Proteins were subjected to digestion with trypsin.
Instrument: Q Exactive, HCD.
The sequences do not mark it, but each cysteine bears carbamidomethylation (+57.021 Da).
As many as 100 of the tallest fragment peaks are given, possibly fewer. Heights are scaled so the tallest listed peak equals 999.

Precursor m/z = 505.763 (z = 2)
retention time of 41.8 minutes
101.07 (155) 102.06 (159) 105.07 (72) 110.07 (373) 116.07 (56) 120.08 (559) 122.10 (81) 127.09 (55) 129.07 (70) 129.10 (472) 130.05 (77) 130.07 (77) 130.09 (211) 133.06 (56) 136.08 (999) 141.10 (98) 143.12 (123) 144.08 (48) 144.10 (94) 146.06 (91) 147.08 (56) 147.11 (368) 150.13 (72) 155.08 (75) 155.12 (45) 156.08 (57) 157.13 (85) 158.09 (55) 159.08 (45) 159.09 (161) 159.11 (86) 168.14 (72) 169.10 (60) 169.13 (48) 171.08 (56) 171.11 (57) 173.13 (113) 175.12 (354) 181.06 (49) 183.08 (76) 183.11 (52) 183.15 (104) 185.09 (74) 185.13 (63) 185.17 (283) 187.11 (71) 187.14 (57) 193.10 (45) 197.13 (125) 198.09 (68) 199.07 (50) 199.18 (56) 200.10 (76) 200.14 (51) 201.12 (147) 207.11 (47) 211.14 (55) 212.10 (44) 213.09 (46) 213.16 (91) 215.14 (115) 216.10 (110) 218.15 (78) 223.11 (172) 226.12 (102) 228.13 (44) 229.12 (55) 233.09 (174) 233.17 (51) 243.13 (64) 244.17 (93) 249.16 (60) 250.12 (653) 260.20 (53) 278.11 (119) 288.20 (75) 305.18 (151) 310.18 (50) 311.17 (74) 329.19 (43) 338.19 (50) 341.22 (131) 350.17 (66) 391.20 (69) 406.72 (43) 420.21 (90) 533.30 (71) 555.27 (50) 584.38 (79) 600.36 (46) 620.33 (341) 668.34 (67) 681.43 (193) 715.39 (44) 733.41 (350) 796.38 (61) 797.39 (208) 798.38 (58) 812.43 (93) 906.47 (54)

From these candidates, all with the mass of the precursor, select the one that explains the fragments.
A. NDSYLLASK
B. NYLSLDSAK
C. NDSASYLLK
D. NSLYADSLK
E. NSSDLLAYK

Answer: B

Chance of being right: 0.99
Peak identities:
ion	m/z
y1	147.11
y2	218.15
y3	305.18
y4	420.21
y5	533.30
y6	620.33
y7	733.41
b2	278.11
b3	391.20
y1-H2O	129.10
y1-NH3	130.09
y2-H2O	200.14
y2-NH3	201.12
a2	250.12
immonium Y	136.08